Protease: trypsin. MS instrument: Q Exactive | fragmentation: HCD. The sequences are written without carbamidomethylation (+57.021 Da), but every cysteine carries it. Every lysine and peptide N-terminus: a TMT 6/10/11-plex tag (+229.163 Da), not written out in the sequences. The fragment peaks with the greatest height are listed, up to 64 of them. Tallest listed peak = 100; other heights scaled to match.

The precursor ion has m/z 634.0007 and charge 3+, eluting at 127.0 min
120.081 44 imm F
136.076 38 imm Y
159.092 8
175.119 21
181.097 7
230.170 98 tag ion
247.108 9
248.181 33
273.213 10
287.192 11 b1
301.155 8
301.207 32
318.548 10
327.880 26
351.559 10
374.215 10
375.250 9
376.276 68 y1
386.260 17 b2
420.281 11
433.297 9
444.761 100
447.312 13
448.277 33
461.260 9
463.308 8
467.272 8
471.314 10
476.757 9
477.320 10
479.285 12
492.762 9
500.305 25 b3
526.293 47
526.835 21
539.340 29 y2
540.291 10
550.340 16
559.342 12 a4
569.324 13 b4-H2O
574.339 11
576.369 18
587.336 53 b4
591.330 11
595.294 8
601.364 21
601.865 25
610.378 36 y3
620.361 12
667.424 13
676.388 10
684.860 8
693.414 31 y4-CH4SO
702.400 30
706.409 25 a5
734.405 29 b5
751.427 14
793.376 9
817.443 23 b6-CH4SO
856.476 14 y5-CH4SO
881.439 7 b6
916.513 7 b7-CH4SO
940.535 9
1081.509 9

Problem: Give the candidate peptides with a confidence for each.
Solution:
1. GVNSFM(ox)VYM(ox)AYK 0.90